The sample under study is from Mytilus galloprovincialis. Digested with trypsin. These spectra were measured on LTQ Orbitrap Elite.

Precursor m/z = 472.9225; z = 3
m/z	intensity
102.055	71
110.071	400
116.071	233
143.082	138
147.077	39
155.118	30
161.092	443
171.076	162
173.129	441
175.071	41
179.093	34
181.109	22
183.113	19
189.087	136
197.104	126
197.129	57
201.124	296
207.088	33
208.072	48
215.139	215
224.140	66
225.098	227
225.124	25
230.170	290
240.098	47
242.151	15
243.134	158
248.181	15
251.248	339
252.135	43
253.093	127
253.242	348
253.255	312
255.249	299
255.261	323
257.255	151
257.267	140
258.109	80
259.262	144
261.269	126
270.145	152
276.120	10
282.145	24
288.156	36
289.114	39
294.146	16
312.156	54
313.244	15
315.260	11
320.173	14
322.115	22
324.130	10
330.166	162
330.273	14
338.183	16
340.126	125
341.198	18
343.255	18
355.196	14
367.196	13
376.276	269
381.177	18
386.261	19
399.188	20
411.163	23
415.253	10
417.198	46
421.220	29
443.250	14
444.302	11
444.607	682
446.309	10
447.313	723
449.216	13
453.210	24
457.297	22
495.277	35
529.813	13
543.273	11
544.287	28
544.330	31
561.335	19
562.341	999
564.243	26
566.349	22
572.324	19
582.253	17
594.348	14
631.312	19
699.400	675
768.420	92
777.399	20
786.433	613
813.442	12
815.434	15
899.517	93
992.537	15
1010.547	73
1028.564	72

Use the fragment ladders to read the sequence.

Precursor neutral mass is 1415.746 Da (m/z 472.9225, charge state 3+).

y ladder from the C-terminus, baseline water + proton = 19.018:
y1 376.276: +357.258 = K(+229.16)
y2 447.313: +71.037 = A
y3 562.341: +115.028 = D
y4 699.400: +137.059 = H
y5 786.433: +87.033 = S
y6 899.517: +113.084 = L/I
y7 1028.564: +129.047 = E
From the final y ion to the whole peptide (MH+): 388.19 = an unresolved gap

b-ion series, N-terminus onward, starting at 1.007 (a proton):
b2 189.087: +188.080 = a gap consistent with G + M, or S + T
b3 276.120: +87.033 = S

Between the cleavages of b 276.120 and y 1028.564, by the precursor mass: 113.08 = L/I

Combined: <gap 188.080>SLELSHDAK(+229.16). These steps give only the mass of each gap. L is written for L/I.

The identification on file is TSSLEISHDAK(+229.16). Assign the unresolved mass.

188.080 = TS (calculated 188.080)
Peptide mass: 1415.746 Da (calculated).

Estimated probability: 0.99
Labelled peaks:
  102.055 immonium E
  110.071 immonium H
  147.077 int. SS-CO
  161.092 a(2)
  171.076 b(2)-H2O
  173.129 int. SL-CO
  175.071 int. SS
  183.113 int. SL-H2O
  189.087 b(2)
  197.104 int. SH-CO
  201.124 int. SL
  207.088 int. SH-H2O
  215.139 int. LE-CO
  225.098 int. SH
  225.124 int. LE-H2O
  230.170 cleaved tag
  243.134 int. LE
  253.093 int. HD
  258.109 b(3)-H2O
  270.145 int. SSL-H2O
  276.120 b(3)
  288.156 int. SSL
  312.156 int. SLE-H2O
  320.173 int. ISH-H2O
  322.115 int. SHD-H2O
  324.130 int. HDA
  330.166 int. SLE
  338.183 int. ISH
  340.126 int. SHD
  341.198 y(4)-H2O(2+)
  376.276 y(1)
  411.163 int. SHDA
  417.198 int. SSLE
  443.250 int. SLEI
  447.313 y(2)
  453.210 int. ISHD
  544.330 y(3)-H2O
  562.341 y(3)
  699.400 y(4)
  768.420 y(5)-H2O
  786.433 y(5)
  899.517 y(6)
  1010.547 y(7)-H2O
  1028.564 y(7)